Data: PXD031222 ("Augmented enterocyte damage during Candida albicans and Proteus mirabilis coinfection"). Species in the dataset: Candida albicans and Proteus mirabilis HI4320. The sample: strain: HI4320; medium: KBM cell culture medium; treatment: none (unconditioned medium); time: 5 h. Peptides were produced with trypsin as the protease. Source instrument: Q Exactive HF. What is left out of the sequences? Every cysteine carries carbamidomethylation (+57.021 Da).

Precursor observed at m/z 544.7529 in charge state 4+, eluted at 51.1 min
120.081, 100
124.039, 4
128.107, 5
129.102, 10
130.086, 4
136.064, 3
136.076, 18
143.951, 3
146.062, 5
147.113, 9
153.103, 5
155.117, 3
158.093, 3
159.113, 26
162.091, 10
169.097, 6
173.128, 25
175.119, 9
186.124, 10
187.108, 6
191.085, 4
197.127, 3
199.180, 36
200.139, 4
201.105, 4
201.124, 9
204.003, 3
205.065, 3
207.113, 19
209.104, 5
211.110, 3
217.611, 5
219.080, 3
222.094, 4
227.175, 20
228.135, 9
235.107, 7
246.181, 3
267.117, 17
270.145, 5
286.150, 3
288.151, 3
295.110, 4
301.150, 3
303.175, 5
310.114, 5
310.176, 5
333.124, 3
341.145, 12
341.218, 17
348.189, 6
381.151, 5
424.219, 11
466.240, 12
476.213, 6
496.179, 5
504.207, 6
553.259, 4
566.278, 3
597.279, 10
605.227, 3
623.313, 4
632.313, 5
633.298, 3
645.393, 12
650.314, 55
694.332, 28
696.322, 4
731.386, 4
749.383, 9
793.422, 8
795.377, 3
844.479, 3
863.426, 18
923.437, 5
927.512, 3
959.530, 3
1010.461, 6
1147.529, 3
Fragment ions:
mz,ion
120.08,imm F
136.08,imm Y
158.09,y1-NH3+
175.12,y1+
207.11,a2+
235.11,b2+
270.15,int ATP
286.15,y2-NH3+
303.18,y2+
310.11,int N(+0.98)GH
381.15,int N(+0.98)GHA
466.24,y3+
597.28,y4+
694.33,y5+
795.38,y6+
923.44,y8+
1010.46,y9+
1147.53,y10+
Plausible peptides:
1) FSVTVN(+0.98)GHADHSGATPMYQR | fairly confident, 90%
Modifications: deamidation on N6
Elemental formula: C93H138N28O31S
Precursor mass error: +1.0 ppm
Explained intensity: 33%
Cleavages seen: 10 of 19